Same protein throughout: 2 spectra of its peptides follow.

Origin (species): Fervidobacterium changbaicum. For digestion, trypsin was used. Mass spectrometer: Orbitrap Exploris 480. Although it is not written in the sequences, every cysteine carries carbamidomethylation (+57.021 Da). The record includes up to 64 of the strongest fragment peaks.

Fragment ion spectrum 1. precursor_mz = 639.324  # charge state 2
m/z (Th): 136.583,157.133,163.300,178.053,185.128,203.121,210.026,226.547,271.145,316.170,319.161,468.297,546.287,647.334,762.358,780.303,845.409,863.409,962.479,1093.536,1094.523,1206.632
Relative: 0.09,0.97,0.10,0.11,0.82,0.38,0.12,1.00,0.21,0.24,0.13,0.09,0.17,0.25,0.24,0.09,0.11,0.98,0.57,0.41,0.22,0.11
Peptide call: AIMVTDTGGLGDK
Reliability: high
Interpreted peaks: a2 = 157.133; b2 = 185.128; b3 = 316.170; y3 = 319.161; y6 = 546.287; y7 = 647.334; y8 = 762.358; y9-H2O = 845.409; y9 = 863.409; y10 = 962.479

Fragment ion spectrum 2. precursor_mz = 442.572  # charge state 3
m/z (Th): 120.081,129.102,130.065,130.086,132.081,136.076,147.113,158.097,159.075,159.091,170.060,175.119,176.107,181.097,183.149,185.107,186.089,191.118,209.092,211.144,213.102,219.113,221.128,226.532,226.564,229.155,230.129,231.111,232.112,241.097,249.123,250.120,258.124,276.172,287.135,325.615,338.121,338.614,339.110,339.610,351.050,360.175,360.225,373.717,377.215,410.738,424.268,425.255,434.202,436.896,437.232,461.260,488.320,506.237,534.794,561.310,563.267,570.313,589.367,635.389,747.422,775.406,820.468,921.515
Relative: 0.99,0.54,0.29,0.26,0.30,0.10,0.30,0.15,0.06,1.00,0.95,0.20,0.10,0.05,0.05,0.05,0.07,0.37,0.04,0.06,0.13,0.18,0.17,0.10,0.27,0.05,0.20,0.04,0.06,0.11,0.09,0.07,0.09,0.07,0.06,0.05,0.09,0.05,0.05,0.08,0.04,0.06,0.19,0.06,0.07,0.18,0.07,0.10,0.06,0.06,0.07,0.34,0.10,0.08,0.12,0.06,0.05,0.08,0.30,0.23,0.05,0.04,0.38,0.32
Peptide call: WAFTGQFKGGVK
Reliability: high
Interpreted peaks: F immonium = 120.081; y1-H2O = 129.102; y1-NH3 = 130.086; y1 = 147.113; TG internal = 159.075; W immonium = 159.091; GQ internal = 186.089; AF-CO internal = 191.118; AF internal = 219.113; FT-CO internal = 221.128; y2-NH3 = 229.155; a2 = 230.129; FT-H2O internal = 231.111; FT internal = 249.123; b2 = 258.124; FK internal = 276.172; TGQ internal = 287.135; y4 = 360.225; y7-NH3^2 = 373.717; y8^2 = 410.738; FTGQ internal = 434.202; p-NH3^3 = 436.896; p-NH3^3 M+1 = 437.232; y9^2 = 461.260; y5 = 488.320; b4 = 506.237; y10^2 = 534.794; y11-H2O^2 = 561.310; b5 = 563.267; y11^2 = 570.313; y6 = 635.389; y8 = 820.468; y9 = 921.515

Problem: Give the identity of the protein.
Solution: BMP family ABC transporter substrate-binding protein (CBS1_08005, A0ABX5QT34).

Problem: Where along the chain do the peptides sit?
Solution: AIMVTDTGGLGDK (22-34), WAFTGQFKGGVK (291-302).

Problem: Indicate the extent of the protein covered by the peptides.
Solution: 25 of 367 residues covered (7%).